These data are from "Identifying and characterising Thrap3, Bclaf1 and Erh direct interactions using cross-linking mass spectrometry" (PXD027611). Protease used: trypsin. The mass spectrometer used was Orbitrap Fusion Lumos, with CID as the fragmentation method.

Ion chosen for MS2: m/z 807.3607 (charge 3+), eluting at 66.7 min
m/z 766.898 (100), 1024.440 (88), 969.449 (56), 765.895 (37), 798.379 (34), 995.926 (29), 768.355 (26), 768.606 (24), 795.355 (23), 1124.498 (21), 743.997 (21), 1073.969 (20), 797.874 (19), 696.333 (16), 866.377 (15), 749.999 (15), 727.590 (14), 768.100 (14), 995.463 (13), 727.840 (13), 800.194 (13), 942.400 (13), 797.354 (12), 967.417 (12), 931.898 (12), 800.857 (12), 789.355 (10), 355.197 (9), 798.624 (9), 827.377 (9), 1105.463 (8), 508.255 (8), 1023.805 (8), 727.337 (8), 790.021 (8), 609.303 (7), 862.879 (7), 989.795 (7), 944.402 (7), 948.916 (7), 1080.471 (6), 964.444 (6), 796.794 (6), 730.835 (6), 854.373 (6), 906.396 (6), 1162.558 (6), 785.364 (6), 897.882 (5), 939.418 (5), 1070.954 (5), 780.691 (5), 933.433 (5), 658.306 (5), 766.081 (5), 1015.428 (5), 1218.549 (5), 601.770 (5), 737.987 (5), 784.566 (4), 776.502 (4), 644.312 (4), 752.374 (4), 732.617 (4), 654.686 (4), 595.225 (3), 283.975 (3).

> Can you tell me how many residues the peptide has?
The peptide has 23 residues.

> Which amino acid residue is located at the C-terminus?
R (arginine).

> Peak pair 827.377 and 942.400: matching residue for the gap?
The interval measures 115.023 and matches aspartate (D), residue mass 115.027.

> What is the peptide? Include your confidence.
TATVGGAMMGSTHIYDMSTVM[+15.9949]SR (confidence 99%)

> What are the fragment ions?
- 355.20: b4-H2O
- 508.26: y4
- 601.77: b13²⁺
- 609.30: y5
- 658.31: b14²⁺
- 696.33: y6
- 730.84: b15-H2O²⁺
- 750.00: y21³⁺
- 797.35: b16²⁺
- 800.86: y14²⁺
- 827.38: y7
- 862.88: b17²⁺
- 866.38: y15²⁺
- 906.40: b18²⁺
- 931.90: y16²⁺
- 942.40: y8
- 967.42: y17²⁺
- 995.93: y18²⁺
- 1015.43: y19-H2O²⁺
- 1024.44: y19²⁺
- 1070.95: b21-H2O²⁺
- 1073.97: y20²⁺
- 1105.46: y9
- 1124.50: y21²⁺
- 1218.55: y10